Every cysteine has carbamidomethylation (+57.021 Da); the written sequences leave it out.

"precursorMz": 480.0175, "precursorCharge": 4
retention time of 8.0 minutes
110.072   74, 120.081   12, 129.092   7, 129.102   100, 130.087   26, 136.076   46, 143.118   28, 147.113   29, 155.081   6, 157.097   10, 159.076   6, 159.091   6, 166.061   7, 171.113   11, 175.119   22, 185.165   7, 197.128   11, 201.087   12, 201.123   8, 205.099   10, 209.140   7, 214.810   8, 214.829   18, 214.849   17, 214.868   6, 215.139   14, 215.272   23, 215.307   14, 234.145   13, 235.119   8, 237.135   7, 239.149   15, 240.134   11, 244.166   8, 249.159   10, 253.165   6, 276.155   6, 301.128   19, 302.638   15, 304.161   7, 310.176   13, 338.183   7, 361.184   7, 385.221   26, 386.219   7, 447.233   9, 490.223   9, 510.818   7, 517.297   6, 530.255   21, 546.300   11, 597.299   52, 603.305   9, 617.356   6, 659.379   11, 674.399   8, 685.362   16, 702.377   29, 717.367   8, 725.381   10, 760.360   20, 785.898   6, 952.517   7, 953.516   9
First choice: IRDPDYHVALRPHLSK, strong, 90%
Modifications: none | Theoretical neutral mass: 1916.0381 Da | Mass error: +1.5 ppm | Share of listed intensity explained: 41% | Bond coverage: 6 of 15 | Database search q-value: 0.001 | From protein: phosphoenolpyruvate carboxylase (LOC100845336, I1IPB7) | Location: 909-924 | Protein's organism: Brachypodium distachyon | Measured neutral mass: 1916.041 Da | Stretches of unproven order: I1-D3, P4-D5, V8-L14
Ions assigned: [(110.072, "H immonium"), (129.102, "y1-H2O"), (130.087, "y1-NH3"), (136.076, "Y immonium"), (147.113, "y1"), (234.145, "y2"), (253.165, "b2-NH3"), (338.183, "int(HLS)"), (385.221, "b3"), (510.818, "y9^2+"), (597.299, "b5"), (760.360, "b6")]

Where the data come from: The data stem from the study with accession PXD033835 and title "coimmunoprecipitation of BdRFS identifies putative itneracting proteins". The sample analysed here came from Brachypodium distachyon. Recorded for this sample: material: leaf; health: healthy; extract: co-immunoprecipitation eluate, in-gel trypsin digest. Protease used: trypsin. Spectra were recorded on Q Exactive HF using HCD fragmentation.